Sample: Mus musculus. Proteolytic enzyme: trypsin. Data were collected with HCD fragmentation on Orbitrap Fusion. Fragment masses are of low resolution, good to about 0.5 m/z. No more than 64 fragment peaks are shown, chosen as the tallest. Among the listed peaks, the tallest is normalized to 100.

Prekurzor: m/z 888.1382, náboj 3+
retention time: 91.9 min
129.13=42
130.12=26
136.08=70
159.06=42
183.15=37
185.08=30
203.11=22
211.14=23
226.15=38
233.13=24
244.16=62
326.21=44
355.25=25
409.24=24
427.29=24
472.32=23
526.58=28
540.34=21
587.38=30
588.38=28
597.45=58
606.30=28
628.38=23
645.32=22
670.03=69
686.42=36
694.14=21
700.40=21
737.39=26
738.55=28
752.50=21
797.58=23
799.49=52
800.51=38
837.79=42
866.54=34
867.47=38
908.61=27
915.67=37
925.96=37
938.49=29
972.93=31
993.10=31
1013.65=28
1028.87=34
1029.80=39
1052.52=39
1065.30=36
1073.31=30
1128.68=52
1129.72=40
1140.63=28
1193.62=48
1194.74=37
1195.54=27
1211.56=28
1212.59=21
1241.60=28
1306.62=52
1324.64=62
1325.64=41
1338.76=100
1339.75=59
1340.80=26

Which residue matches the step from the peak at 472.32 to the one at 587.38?
A gap of 115.06 fits aspartate (D), residue mass 115.03.

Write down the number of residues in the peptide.
25 residues long.

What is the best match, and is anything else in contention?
{"NGTQVHGTITDSLPLDTLLVDVEPK": "near certain"}

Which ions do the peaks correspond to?
129.13: y1-H2O
226.15: y2-H2O
244.16: y2
355.25: y3-H2O
472.32: y4
587.38: y5
597.45: b12-H2O++
606.30: b12++
670.03: y12++
686.42: y6
797.58: y22+++
799.49: y7
908.61: b9
1013.65: y9 or y19++
1128.68: y10
1129.72: y10 iso1
1211.56: b12
1212.59: b12 iso1
1241.60: y11
1324.64: b13
1325.64: b13 iso1
1338.76: y12
1339.75: y12 iso1

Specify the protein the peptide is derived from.
Small nuclear ribonucleoprotein D1 (Snrpd1, A0A3Q4L381), residues 21 to 45.

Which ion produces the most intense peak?
m/z 1338.76 represents y12, namely the last 12 residues (PLDTLLVDVEPK), charge 1+.

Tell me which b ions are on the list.
b9, b12 and b13.

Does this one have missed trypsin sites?
There are none.